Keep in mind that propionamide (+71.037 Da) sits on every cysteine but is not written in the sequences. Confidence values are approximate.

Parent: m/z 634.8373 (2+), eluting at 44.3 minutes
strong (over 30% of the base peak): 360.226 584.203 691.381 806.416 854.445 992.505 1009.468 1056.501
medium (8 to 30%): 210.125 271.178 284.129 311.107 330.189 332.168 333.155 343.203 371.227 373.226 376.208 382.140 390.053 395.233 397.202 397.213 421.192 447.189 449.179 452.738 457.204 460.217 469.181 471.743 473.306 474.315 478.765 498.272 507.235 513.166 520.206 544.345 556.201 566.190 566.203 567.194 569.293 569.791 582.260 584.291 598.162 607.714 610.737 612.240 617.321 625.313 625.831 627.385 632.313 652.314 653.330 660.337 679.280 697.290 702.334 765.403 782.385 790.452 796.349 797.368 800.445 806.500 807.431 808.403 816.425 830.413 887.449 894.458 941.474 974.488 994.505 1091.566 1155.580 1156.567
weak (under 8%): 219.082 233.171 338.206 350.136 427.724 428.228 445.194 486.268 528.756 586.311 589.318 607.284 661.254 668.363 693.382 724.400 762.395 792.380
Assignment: LVDSYM(+15.99)AIVNK (almost certain)
Chemical formula: C56H93N13O18S | Precursor mass error: +9.3 ppm | Intensity explained: 33% | Bonds covered: 8 of 10 | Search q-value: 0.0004 | Measured neutral mass: 1267.660 Da | Peptide ends: one end was not made by the enzyme | Residues whose order the peaks leave open: V9-K11
Matched peaks: [(360.226, "y3 +VNK"), (473.306, "y4 +I"), (544.345, "y5 +A"), (691.381, "y6 +M(+15.99)"), (854.445, "y7 +Y"), (427.724, "y7++"), (941.474, "y8 +S"), (1056.501, "y9 +D"), (528.756, "y9++"), (1155.580, "y10 +V"), (796.349, "b7"), (627.385, "y6-CH4SO"), (992.505, "y9-CH4SO"), (1091.566, "y10-CH4SO"), (397.213, "b4-H2O"), (625.831, "p-H2O++"), (513.166, "int DSYM(+15.99)"), (428.228, "y7++ 13C")]

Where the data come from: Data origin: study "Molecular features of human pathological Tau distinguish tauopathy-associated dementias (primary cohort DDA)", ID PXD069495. Sample from Homo sapiens. The sample: material: cerebral cortex; clinical group: chronic traumatic encephalopathy; extract: sarkosyl-insoluble fraction. Digestion: trypsin. The mass spectrometer was timsTOF Pro.